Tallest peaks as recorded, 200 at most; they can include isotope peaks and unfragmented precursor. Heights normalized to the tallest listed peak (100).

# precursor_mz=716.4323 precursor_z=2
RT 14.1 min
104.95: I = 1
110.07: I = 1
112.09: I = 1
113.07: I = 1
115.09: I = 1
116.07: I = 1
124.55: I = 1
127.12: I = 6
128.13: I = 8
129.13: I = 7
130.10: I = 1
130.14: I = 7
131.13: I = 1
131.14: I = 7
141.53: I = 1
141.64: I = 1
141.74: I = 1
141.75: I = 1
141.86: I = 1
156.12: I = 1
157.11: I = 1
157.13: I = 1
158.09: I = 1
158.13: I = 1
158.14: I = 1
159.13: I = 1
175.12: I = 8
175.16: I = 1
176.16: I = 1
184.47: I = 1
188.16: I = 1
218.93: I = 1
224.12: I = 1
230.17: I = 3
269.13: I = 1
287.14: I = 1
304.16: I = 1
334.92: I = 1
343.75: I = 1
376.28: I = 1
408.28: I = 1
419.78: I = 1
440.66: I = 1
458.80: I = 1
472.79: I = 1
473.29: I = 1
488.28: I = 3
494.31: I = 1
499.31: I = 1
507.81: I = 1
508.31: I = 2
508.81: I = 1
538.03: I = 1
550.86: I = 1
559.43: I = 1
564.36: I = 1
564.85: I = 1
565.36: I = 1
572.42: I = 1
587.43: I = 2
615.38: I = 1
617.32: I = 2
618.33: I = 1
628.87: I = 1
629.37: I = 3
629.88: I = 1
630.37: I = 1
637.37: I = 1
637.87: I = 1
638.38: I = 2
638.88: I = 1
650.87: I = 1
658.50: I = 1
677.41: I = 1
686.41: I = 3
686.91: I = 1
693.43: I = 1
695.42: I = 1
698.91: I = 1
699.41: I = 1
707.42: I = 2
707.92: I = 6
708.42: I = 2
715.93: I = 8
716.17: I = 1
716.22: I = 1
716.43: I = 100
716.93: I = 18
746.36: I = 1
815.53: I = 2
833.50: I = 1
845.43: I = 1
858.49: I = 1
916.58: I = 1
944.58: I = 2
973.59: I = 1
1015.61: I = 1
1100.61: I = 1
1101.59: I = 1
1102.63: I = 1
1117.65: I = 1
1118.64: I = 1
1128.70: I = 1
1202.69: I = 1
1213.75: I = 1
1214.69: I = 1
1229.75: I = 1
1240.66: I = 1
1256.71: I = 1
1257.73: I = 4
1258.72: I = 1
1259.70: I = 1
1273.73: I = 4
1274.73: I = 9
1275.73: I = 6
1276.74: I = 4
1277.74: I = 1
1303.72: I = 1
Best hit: (+229.16)-K(+229.16)DIEALER
Assignment confidence: 95%
PTMs: a TMT 6/10/11-plex tag on the N-terminus and a TMT 6/10/11-plex tag on K1; Formula: C57[13C]8H112N14[15N]2O19; Monoisotopic mass: 1430.8499 Da; Error: +0.1 ppm; Explained intensity: 76%; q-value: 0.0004; Precursor neutral mass: 1430.850 Da; Order not shown by the fragments: D2-I3
Identified fragments: y1 (175.12); y2 (304.16); y4 (488.28); y5 (617.32); y7 (845.43); b1 (587.43); b3 (815.53); b4 (944.58); b4^2 (472.79); b5 (1015.61); b5^2 (508.31); b6 (1128.70); b6^2 (564.85); b7 (1257.73); b7^2 (629.37); y1-18 (157.11); y1-17 (158.09); y2-17 (287.14); b5-18^2 (499.31); a1 (559.43); a4 (916.58); a7 (1229.75); parent-18^2 (707.42); parent-17^2 (707.92); parent^2 (716.43); R-17 immonium (112.09); whole tag (230.17); reporter (127.12); reporter (128.13); reporter (129.13); reporter (130.14); reporter (131.13); reporter (131.14); b4^2 M+1 (473.29); b5^2 M+1 (508.81); b6^2 M+1 (565.36); y5 M+1 (618.33); parent-17^2 M+1 (708.42); parent^2 M+1 (716.93)

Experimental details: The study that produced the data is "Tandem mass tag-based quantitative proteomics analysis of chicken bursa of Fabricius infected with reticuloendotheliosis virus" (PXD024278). Sample species: Gallus gallus. Sample conditions: strain: specific-pathogen-free chicken; material: bursa of Fabricius; fraction: 5. Peptides were produced with trypsin as the protease. The peptide ions were fragmented by HCD; the mass spectrometer was Q Exactive Plus.